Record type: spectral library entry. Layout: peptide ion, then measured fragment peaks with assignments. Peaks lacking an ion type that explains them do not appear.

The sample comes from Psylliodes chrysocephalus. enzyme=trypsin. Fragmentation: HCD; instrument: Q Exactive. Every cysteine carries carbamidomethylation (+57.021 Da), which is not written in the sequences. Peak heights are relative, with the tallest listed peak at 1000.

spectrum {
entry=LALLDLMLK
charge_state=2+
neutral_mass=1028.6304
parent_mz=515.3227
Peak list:
84.081(34)(immonium K-NH3) 86.097(1000)(immonium L/I) 129.102(48)(y1-H2O) 130.086(39)(y1-NH3) 147.113(88)(y1)
157.133(444)(a2) 185.128(445)(b2) 199.180(100)(internal-LL-CO) 201.123(23)(internal-LD-CO) 227.176(39)(internal-LL)
229.118(30)(internal-LD) 245.131(20)(internal-LM) 260.197(83)(y2) 298.210(66)(b3) 342.201(72)(internal-LLD)
358.214(10)(internal-LML) 360.159(60)(internal-DLM) 391.237(70)(y3) 413.237(21)(internal-ALLD) 423.259(13)(y7(2+))
455.286(36)(internal-LLDL) 473.244(57)(internal-LDLM) 504.320(77)(y4) 619.347(177)(y5) 732.432(208)(y6)
845.516(262)(y7) 916.555(127)(y8)
}
Assignment confidence: firm